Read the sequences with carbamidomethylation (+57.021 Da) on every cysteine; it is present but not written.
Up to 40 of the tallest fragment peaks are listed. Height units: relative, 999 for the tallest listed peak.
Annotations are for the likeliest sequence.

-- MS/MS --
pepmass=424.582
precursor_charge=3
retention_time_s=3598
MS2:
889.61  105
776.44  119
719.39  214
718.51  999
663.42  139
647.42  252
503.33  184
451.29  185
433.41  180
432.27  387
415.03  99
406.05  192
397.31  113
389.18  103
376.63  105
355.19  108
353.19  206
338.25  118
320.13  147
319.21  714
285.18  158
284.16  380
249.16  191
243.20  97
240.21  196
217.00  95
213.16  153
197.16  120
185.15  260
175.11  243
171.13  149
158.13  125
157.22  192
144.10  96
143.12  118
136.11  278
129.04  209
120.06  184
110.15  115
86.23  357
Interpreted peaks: 175.11 y1 | 319.21 y3 | 432.27 y4 | 503.33 y5 | 647.42 y7 | 776.44 y8 | 389.18 y8++ | 889.61 y9 | 171.13 b2 | 284.16 b3 | 157.22 y1-H2O | 143.12 a2 | 86.23 imm(L/I)
Best hit: VALVLEGSAIGSR (0.99)
Elemental formula: C55H98N16O18; Calculated monoisotopic mass: 1270.7245 Da; Explained intensity: 39%; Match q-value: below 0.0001; Organism: Toxoplasma gondii; Measured neutral mass: 1270.724 Da; Residues the ladder does not order: V1-A2, G7-S8, G11-S12

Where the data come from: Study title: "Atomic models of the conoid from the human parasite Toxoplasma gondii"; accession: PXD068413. Biological source: Toxoplasma gondii. Cryo-EM structures of the Toxoplasma gondii conoid complexes were determined and conoid proteins identified. Proteomics of isolated conoid preparations (gel-separated, pooled sections) supported protein identification; a single run is deposited. The digest was prepared with trypsin. The instrument used was Orbitrap Eclipse. Expect fragment mass errors of up to 0.5 m/z.